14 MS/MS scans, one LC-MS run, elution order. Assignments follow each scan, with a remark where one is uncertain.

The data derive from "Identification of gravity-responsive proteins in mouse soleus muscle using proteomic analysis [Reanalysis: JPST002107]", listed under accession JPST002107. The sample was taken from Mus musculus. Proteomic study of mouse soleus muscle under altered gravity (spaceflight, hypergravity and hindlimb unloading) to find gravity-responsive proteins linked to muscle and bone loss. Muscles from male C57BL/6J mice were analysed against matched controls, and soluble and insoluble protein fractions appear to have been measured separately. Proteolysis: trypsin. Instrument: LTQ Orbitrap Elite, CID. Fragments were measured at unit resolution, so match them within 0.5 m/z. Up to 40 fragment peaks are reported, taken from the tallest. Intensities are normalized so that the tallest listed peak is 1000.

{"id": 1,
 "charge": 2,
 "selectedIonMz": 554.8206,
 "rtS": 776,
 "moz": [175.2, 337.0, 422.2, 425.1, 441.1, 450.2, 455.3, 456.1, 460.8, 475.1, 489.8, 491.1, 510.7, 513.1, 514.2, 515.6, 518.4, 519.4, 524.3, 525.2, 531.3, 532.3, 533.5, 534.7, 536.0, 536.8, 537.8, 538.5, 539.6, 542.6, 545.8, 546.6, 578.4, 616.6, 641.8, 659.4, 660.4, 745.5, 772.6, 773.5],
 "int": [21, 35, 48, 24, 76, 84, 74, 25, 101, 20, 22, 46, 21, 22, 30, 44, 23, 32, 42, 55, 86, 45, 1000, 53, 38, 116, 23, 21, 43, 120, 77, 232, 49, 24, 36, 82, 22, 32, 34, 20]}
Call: AGAHLKGGAK(carb)R - moderate, 80%
Precursor neutral mass: 1107.627 Da
Peak identities: y5 (531.3); b5 (450.2); y6 (659.4); b6 (578.4); y7 (772.6); b9-H2O (745.5); y5-NH3 (514.2); y6 iso1 (660.4); y1 (175.2); y7 iso1 (773.5)

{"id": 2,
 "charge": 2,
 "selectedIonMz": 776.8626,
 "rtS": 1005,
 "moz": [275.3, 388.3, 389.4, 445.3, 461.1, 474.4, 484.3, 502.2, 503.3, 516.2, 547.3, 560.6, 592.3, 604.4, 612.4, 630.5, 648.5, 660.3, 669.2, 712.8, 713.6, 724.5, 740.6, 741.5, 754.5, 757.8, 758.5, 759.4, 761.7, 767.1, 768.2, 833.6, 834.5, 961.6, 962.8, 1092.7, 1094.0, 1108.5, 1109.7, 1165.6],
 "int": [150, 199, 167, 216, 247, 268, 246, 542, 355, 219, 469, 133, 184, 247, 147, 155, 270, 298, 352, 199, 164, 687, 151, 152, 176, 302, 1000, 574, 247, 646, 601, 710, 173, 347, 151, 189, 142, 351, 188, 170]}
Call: SEEDMKGSEDLK(cam)K - very weak, 25%; SEEDMKGSE(cam)DLKK - very weak, 25%; SEEDMKGSED(cam)LKK - very weak, 15%
Precursor neutral mass: 1551.711 Da
Peak identities (top candidate): y7 (833.6); y9 2+ (547.3); y11 2+ (669.2); b10 (1108.5); y8 (961.6); y10 2+ (604.4); b4 (461.1); y3 (445.3); y9 (1092.7); b10 iso1 (1109.7); b5 (592.3); y7 iso1 (834.5); y8 iso1 (962.8); y4 (560.6)

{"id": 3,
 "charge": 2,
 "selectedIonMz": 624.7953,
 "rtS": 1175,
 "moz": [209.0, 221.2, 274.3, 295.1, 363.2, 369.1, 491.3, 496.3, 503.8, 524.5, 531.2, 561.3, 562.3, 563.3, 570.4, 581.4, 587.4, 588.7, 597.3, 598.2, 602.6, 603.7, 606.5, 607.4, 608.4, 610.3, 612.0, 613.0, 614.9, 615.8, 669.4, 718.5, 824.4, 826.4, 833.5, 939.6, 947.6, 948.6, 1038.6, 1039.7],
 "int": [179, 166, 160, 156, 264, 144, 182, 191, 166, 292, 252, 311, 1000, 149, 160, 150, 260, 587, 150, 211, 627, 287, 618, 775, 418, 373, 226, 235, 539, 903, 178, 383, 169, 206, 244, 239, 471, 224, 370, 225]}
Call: SN(deam)VNDGVAQSTR - moderate, 70%; SNVN(deam)DGVAQSTR - very weak, 25%
Precursor neutral mass: 1247.576 Da
Peak identities (top candidate): y5 (562.3); parent-H2O 2+ (615.8); y9 (947.6); y7 (718.5); y3 (363.2); b5 (531.2); y8 (833.5); y9 iso1 (948.6); y4 (491.3); b7-H2O (669.4); b6-H2O (570.4); a3 (274.3); y11 2+ (581.4); y5 iso1 (563.3)

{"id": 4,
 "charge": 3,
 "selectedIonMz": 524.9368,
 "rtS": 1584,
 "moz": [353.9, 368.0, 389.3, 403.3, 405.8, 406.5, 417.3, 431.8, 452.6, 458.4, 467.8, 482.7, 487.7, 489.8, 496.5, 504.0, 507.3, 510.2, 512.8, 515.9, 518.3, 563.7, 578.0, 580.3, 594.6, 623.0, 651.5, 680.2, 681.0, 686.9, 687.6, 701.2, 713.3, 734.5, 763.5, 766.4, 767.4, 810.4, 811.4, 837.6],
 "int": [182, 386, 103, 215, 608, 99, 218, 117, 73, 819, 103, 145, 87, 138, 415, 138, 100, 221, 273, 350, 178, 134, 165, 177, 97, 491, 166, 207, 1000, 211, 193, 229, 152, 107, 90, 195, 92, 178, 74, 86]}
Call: SIKGYTLPPH(cam)C(cam)SR - moderate, 70%
Precursor neutral mass: 1571.789 Da
Peak identities: y11 3+ (458.4); y6 2+ (405.8); y10 2+ (623.0); y8 2+ (512.8); y11 2+ (686.9); y6 (810.4); y5 (713.3); y9 2+ (594.6); b7 (763.5); y6 iso1 (811.4)

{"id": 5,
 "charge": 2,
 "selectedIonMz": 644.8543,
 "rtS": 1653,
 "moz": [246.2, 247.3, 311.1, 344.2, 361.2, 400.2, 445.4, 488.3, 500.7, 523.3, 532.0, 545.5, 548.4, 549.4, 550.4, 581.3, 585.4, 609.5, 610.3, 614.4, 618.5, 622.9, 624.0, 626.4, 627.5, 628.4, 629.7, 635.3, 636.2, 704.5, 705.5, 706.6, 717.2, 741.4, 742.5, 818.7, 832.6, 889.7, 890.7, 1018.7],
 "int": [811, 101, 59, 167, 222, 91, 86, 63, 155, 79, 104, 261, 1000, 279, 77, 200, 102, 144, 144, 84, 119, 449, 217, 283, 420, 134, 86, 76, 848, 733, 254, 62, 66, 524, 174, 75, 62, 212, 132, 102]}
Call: AGAAEK(cam)GVPLYR - moderate, 75%
Precursor neutral mass: 1287.694 Da
Peak identities: y4 (548.4); parent-H2O 2+ (636.2); y6 (704.5); b8 (741.4); y4 iso1 (549.4); y9 2+ (545.5); y6 iso1 (705.5); y7 (889.7); b8 iso1 (742.5); y11 2+ (609.5); y7 iso1 (890.7); y8 (1018.7); b6 (585.4); b5 (400.2); y7 2+ (445.4); a7 (614.4)

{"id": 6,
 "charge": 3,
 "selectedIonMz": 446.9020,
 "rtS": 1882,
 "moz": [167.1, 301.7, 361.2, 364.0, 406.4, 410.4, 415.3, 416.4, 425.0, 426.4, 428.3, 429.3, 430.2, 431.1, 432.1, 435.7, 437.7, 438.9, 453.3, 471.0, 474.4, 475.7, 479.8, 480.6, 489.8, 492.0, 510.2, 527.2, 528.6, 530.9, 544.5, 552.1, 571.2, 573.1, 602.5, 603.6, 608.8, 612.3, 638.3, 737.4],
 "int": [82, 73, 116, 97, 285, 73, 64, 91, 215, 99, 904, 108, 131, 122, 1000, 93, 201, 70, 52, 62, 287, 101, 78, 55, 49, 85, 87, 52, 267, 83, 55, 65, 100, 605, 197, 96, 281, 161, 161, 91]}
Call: (cam)-HGEEQVKIWR - weak, 55%; H(cam)GEEQVKIWR - very weak, 30%
Precursor neutral mass: 1337.684 Da
Peak identities (top candidate): y9 2+ (573.1); y3 (474.4); y4 (602.5); b5 (638.3); y2 (361.2); y4 iso1 (603.6); b6 (737.4); b4 (510.2); y7 2+ (479.8); y4 2+ (301.7); y6 2+ (415.3); y7-H2O 2+ (471.0); y8 2+ (544.5); b8 2+ (489.8)

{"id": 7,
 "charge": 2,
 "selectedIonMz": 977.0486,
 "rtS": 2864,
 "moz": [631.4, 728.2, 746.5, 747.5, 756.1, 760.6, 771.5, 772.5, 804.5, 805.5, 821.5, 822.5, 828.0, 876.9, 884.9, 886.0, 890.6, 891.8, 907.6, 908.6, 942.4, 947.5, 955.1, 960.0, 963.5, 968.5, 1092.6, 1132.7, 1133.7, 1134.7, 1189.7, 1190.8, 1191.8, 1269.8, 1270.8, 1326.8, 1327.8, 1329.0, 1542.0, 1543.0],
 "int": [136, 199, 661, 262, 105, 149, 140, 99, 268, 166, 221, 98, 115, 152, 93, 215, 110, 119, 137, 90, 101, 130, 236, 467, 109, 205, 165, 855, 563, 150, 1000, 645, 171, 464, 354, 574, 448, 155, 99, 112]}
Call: LANLSKHPK(cam)FEEILTR - very weak, 30%; LANLSKH(cam)PKFEEILTR - very weak, 20%; LANLSK(cam)HPKFEEILTR - very weak, 20%
Precursor neutral mass: 1952.083 Da
Peak identities (top candidate): y9 (1189.7); b7-H2O (746.5); y9 iso1 (1190.8); y10 (1326.8); y10 iso1 (1327.8); y11 2+ (728.2); y8 (1092.6); y6 (760.6); y12 2+ (771.5); y7 (907.6); y5 (631.4); y13 2+ (828.0); y12 iso1 (1543.0); y12 (1542.0); y7 iso1 (908.6)

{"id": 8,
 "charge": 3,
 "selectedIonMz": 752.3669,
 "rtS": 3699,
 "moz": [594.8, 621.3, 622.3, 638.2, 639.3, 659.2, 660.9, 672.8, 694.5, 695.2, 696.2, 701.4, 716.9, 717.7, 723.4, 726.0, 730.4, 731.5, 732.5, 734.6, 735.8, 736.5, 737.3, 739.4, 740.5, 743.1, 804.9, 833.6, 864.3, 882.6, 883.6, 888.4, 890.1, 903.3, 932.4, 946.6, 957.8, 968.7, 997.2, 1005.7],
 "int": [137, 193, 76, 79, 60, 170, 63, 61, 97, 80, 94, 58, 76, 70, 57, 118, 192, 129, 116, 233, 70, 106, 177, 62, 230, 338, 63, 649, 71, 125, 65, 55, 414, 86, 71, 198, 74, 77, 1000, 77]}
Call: YVTLIYTNYENGK(cm)NDYVK - very weak, 35%
Precursor neutral mass: 2254.079 Da
Peak identities: y16 2+ (997.2); y13 2+ (833.6); y14 2+ (890.1); y12-H2O 2+ (743.1); y15 2+ (946.6); y5-NH3 (621.3); y5 (638.2); y5-NH3 iso1 (622.3); y11 2+ (701.4)

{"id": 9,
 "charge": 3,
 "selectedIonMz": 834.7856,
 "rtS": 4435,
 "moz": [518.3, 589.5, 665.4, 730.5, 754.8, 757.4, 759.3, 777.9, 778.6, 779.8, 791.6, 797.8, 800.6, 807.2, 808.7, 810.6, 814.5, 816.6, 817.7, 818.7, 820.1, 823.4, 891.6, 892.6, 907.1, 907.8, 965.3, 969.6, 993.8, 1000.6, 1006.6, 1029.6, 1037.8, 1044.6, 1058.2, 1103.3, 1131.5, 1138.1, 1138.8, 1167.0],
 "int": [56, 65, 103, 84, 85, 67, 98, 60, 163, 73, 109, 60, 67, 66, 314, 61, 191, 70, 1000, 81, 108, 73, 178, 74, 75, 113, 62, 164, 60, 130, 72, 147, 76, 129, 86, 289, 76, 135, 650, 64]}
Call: (cam)-GIAFEDVRVPKENVLIGEGAGFK - very weak, 30%; GIAFED(cam)VRVPKENVLIGEGAGFK - very weak, 5%
Precursor neutral mass: 2501.335 Da
Peak identities (top candidate): y9 (891.6); y8 (778.6); y21 2+ (1138.1); b9 (1044.6); y7 (665.4); y21 3+ (759.3); y17 2+ (907.1); y9 iso1 (892.6)

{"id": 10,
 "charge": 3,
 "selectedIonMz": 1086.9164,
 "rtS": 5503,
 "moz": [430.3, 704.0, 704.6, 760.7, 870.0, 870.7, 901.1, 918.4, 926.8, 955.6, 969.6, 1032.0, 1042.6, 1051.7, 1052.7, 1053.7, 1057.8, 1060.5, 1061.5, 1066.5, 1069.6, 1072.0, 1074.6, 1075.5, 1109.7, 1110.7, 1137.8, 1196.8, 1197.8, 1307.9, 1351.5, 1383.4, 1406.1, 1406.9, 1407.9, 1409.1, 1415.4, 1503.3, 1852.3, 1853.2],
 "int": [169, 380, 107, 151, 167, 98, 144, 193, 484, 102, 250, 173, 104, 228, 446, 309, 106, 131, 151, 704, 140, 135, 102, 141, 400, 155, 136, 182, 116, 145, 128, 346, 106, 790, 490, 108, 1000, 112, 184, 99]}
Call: VRGPDAAPFLLGLSTNELPLSGPPTGAAQPSAR at M+1 - weak, 55%; VRGPDAAPFLLGLSTN(deam)ELPLSGPPTGAAQPSAR - very weak, 30%
Precursor neutral mass: 3257.727 Da (M+1 peak)
Peak identities (top candidate): y15 (1406.9); b21-H2O 2+ (1066.5); y15 iso1 (1407.9); b18 2+ (926.8); y11 (1052.7); y12 (1109.7); y15 2+ (704.0); y11 iso1 (1053.7); y13 (1196.8); b20 2+ (1032.0); y4 (430.3); b17 2+ (870.0); y12 iso1 (1110.7); y22 2+ (1061.5); y16 2+ (760.7); b13 (1307.9); b21 2+ (1075.5); b11 (1137.8); y13 iso1 (1197.8); b29-H2O 2+ (1406.1); y10 (955.6)

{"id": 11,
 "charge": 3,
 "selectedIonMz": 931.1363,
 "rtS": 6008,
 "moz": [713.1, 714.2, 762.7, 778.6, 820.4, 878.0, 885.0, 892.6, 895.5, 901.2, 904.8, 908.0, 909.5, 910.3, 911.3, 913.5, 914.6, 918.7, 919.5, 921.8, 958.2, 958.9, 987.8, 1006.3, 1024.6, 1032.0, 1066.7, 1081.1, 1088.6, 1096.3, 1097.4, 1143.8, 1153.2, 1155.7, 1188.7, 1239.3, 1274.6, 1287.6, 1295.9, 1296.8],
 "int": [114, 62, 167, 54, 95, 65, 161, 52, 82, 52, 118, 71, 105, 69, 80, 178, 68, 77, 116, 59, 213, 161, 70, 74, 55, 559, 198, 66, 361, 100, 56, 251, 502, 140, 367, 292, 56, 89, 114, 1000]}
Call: AQDTAELFFEDVRLPANALLGEEN(deam)K - weak, 40%; AQDTAELFFEDVRLPAN(deam)ALLGEENK - very weak, 35%
Precursor neutral mass: 2790.387 Da
Peak identities (top candidate): y23 2+ (1296.8); y18 2+ (1032.0); y20 2+ (1153.2); y21 2+ (1188.7); y19 2+ (1088.6); y22 2+ (1239.3); y16 2+ (885.0); y15 2+ (820.4); y23-H2O 2+ (1287.6)

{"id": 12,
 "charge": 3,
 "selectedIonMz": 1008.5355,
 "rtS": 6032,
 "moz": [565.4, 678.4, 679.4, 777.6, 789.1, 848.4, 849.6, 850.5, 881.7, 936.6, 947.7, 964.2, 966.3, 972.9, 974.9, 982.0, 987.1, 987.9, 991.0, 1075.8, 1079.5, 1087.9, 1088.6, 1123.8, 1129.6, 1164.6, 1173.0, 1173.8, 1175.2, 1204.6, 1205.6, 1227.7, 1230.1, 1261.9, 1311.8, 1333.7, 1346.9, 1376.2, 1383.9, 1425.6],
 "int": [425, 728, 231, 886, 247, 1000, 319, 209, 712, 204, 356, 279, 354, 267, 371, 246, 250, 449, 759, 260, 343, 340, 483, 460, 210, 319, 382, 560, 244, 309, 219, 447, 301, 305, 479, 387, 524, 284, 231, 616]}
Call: LTELLKQ(deam)GQYSPM(ox)AIEEQVAVIYAGVR - very weak, 35%; LTELLKQGQ(deam)YSPM(ox)AIEEQVAVIYAGVR - very weak, 35%; LTELLKQGQYSPM(ox)AIEEQVAVIYAGVR at M+1 - very weak, 20%
Precursor neutral mass: 3022.585 Da
Peak identities (top candidate): y8 (848.4); y7 (777.6); y6 (678.4); y16 2+ (881.7); b26 2+ (1425.6); b21 2+ (1173.8); b19 2+ (1088.6); b23 2+ (1311.8); y22 2+ (1227.7); y5 (565.4); y12 (1333.7); b17 2+ (974.9); y9 (947.7); y8 iso1 (849.6); y11 (1204.6); b22 2+ (1230.1); y10 (1075.8); y6 iso1 (679.4); y11 iso1 (1205.6)

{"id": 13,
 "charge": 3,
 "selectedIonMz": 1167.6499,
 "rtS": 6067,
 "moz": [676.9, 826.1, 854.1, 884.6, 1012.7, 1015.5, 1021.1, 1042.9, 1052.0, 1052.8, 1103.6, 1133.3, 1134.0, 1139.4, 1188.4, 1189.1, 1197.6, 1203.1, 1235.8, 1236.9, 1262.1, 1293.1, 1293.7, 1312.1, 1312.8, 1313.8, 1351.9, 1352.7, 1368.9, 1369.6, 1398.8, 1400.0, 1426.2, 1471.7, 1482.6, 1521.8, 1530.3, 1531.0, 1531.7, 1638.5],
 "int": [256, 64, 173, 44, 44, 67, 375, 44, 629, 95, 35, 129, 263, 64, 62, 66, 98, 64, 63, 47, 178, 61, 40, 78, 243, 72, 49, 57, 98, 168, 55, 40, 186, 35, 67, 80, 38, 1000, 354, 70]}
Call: LLDVPILLTEQYPEGLGPTVPELGAQ(deam)GIRPVSK - weak, 50%
Precursor neutral mass: 3499.928 Da
Peak identities: y29 2+ (1531.0); y21 2+ (1052.0); y29 3+ (1021.1); y22 2+ (1134.0); y13 2+ (676.9); y25 2+ (1312.8); y27 2+ (1426.2); y24 2+ (1262.1); y17 2+ (854.1); y26 2+ (1369.6); y23 2+ (1197.6); y29-H2O 2+ (1521.8); y28 2+ (1482.6); b11 (1235.8); y13 (1352.7); b12 (1398.8); b11 iso1 (1236.9); b12 iso1 (1400.0)

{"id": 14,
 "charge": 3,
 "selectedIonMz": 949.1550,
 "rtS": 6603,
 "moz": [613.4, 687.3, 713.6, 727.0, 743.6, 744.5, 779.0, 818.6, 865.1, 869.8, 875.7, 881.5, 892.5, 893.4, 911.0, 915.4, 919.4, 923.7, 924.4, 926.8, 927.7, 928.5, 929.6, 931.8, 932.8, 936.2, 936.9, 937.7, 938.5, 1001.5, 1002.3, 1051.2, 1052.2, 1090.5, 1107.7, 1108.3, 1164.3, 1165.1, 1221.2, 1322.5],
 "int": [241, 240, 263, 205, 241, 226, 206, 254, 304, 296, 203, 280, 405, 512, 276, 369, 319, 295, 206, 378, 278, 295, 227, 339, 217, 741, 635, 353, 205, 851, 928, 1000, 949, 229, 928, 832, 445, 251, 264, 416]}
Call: TTSDLLLVMSNLYSLNAGSLTMSEKR at M+1 - strong, 85%
Backbone bonds with an ion: 10 of 25; Precursor neutral mass: 2844.443 Da (M+1 peak)
Peak identities: y19 2+ (1051.2); y20 2+ (1107.7); y18 2+ (1001.5); y17 2+ (936.2); y21 2+ (1164.3); y16 2+ (892.5); y25 3+ (915.4); b17 2+ (919.4); y24 3+ (881.5); b6-H2O (613.4); y14 2+ (779.0)